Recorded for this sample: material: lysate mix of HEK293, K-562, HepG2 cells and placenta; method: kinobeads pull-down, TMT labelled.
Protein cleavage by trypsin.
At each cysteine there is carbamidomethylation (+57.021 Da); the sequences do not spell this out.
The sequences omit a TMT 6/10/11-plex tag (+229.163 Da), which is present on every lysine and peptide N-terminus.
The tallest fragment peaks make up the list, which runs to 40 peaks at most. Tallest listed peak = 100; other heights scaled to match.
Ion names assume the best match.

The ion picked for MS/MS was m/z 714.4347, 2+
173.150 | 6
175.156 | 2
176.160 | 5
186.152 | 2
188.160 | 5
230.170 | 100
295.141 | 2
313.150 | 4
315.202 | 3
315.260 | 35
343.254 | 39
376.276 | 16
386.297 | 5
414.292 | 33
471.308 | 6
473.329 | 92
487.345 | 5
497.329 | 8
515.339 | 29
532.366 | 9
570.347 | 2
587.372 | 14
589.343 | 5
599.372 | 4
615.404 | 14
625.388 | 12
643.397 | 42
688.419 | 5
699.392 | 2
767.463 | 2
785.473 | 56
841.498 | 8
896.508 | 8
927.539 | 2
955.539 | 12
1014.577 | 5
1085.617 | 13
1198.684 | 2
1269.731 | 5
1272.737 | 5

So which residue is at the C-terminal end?
K (lysine).

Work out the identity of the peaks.
| m/z | ion |
|---|---|
| 376.276 | y1 |
| 473.329 | y2 |
| 587.372 | y3 |
| 688.419 | y4 |
| 785.473 | y5 |
| 1014.577 | y7 |
| 1085.617 | y8 |
| 343.254 | b1 |
| 414.292 | b2 |
| 515.339 | b3 |
| 643.397 | b4 |
| 841.498 | b6 |
| 955.539 | b7 |
| 570.347 | y3-NH3 |
| 767.463 | y5-H2O |
| 896.508 | y6-NH3 |
| 497.329 | b3-H2O |
| 625.388 | b4-H2O |
| 315.260 | a1 |
| 386.297 | a2 |
| 487.345 | a3 |
| 615.404 | a4 |
| 295.141 | int(PTN-H2O) |
| 313.150 | int(PTN) |
| 230.170 | intact tag |

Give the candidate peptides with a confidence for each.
{"IATQPTNPK": "almost certain, 99%"}

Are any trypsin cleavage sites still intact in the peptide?
No, none.

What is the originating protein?
Mitogen-activated protein kinase kinase kinase 2 (MAP3K2, Q9Y2U5), residues 573 to 581.